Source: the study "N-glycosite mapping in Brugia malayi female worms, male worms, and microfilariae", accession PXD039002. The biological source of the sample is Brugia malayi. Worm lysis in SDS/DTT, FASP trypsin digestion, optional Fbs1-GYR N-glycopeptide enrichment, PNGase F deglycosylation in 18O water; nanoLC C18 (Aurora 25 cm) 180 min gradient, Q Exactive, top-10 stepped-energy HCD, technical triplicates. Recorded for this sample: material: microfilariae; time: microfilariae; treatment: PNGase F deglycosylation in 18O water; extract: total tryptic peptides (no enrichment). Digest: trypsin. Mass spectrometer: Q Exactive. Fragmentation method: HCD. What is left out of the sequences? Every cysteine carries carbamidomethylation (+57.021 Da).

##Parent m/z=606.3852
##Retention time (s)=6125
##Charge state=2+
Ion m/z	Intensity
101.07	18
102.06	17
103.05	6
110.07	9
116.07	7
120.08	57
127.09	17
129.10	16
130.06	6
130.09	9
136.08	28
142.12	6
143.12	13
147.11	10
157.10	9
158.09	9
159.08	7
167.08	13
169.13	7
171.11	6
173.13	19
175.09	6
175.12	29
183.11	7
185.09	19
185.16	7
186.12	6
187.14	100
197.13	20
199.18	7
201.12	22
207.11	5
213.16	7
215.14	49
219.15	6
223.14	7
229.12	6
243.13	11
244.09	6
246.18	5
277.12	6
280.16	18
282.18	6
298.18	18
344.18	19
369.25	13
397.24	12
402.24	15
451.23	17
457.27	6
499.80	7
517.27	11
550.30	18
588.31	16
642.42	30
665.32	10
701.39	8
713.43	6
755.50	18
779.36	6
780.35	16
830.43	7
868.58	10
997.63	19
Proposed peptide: TLEILPSLVVK - very high, 99%
PTMs: none; Molecular formula: C57H102N12O16; Calculated monoisotopic mass: 1210.7537 Da; Share of listed intensity explained: 42%; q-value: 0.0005; Protein match: T-complex protein 1 subunit theta (bma-cct-8, A0A0J9Y538); Residues: 138-148; Residues whose order the peaks leave open: T1-L2, P6-V9
Interpreted peaks:
102.06 Imm-E
129.10 y1-H2O+
130.09 y1-NH3+
147.11 y1+
187.14 a2+
197.13 b2-H2O+
215.14 b2+
246.18 y2+
280.16 internal LPS-H2O
298.18 internal LPS
344.18 b3+
369.25 y7-H2O++
397.24 internal PSLV
457.27 b4+
642.42 y6+
755.50 y7+
868.58 y8+
997.63 y9+